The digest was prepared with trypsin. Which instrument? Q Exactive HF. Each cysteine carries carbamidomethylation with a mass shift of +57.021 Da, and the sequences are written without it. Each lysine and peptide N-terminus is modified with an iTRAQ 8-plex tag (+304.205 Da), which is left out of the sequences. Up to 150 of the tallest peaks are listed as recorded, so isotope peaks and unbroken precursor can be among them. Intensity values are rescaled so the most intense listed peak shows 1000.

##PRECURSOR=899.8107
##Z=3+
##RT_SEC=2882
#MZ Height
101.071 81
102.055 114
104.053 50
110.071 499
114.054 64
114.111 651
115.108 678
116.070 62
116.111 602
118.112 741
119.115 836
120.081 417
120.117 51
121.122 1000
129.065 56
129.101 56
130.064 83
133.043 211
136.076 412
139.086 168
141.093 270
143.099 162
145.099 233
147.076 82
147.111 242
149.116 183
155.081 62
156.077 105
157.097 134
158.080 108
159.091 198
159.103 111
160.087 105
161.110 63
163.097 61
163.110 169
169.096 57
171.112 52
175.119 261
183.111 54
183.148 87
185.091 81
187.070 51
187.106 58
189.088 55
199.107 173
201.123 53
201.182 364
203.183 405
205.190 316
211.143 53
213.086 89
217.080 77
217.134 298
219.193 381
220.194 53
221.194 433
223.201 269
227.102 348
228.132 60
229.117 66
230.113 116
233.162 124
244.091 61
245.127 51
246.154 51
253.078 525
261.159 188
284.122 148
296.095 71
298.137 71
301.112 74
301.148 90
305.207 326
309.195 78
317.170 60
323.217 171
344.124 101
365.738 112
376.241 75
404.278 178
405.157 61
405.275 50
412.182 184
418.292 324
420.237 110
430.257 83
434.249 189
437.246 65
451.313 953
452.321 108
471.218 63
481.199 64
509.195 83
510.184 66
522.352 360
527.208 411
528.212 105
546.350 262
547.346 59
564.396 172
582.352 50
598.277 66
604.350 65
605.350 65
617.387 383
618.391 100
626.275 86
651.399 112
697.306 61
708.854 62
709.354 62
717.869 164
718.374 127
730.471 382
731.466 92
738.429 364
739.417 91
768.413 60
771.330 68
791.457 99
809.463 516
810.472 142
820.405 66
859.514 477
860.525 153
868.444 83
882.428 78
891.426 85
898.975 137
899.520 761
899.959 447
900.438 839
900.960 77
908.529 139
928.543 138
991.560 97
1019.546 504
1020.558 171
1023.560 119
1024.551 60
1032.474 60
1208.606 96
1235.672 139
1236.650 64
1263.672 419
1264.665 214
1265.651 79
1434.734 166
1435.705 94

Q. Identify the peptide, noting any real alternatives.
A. LQAIECPFPEGQDVASEAK (0.99)

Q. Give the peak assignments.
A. {"101.071": "Imm-Q", "102.055": "Imm-E", "114.111": "reporter", "115.108": "reporter", "116.111": "reporter", "118.112": "reporter", "119.115": "reporter", "120.117": "reporter", "121.122": "reporter", "133.043": "Imm-C(cam)", "284.122": "int PEG", "301.112": "int GQD", "405.157": "int CPF", "412.182": "int PEGQ", "418.292": "b1", "451.313": "y1", "452.321": "y1 iso1", "471.218": "int PFPE", "522.352": "y2", "527.208": "int PEGQD", "528.212": "int PEGQD iso1", "546.350": "b2", "617.387": "b3", "618.391": "b3 iso1", "626.275": "int PEGQDV", "651.399": "y3", "708.854": "y11-H2O²⁺", "709.354": "y11-H2O²⁺ iso1", "717.869": "y11²⁺", "718.374": "y11²⁺ iso1", "730.471": "b4", "738.429": "y4", "791.457": "y5-H2O", "809.463": "y5", "810.472": "y5 iso1", "859.514": "b5", "860.525": "b5 iso1", "908.529": "y6", "1019.546": "b6", "1020.558": "b6 iso1", "1023.560": "y7", "1032.474": "y16-NH3²⁺", "1235.672": "a8", "1263.672": "b8", "1264.665": "b8 iso1", "1434.734": "y11"}

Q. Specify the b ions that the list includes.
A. b1, b2, b3, b4, b5, b6 and b8.

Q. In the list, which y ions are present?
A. y1, y2, y3, y4, y5, y6, y7 and y11.

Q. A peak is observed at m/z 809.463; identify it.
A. At m/z 809.463 the ion is y5, which denotes the last 5 residues (ASEAK), charge 1+.